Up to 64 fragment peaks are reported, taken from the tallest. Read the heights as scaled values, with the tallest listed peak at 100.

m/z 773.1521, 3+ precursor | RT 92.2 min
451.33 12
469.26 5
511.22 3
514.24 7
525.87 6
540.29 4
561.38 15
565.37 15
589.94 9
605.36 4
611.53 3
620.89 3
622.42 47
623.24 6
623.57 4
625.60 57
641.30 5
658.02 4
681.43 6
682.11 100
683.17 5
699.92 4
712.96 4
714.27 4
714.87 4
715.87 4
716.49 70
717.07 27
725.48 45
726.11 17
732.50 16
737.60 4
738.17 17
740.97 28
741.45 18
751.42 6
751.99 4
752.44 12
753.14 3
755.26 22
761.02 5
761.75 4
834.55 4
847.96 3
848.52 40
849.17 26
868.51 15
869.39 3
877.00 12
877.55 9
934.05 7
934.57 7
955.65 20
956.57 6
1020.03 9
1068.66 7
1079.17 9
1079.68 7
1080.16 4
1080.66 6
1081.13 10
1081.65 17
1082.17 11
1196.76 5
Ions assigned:
mz,ion
682.11,b8++
716.49,b9-H2O++
625.60,b7++
622.42,y3
725.48,b9++
848.52,b11++
955.65,y6
741.45,y12++
732.50,y12-H2O++
565.37,y2
868.51,y5
561.38,b5++ or y8-H2O++
877.00,b12++
752.44,y4-NH3
451.33,y1
589.94,b6++ or y9-H2O++
934.05,b13++
1068.66,y7
623.24,y3 isotope
956.57,y6 isotope
751.42,y4-H2O
1196.76,y9
737.60,b1
605.36,y3-NH3
869.39,y5 isotope
Best hit: (tmtpro)-K(tmtpro)VTLAGALSVFGNK(tmtpro)
How sure: 99%
Mods: a TMTpro tag on the N-terminus, a TMTpro tag on K1 and a TMTpro tag on K14
Formula: C88[13C]21H184N20[15N]6O27
Precursor error: -0.3 ppm
Intensity explained: 63%
Cleavages seen: 9 of 13
Order taken from the database: T3-A5, G6-A7, V10-F11

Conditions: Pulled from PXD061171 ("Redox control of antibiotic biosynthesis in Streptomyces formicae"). This sample is of Streptomyces formicae origin. Recorded for this sample: material: whole-cell biomass; medium: SFM agar; time: 5 days growth. Digestion was done with trypsin. MS/MS on Orbitrap Eclipse, fragmentation by CID. Fragment masses are of low resolution, good to about 0.5 m/z.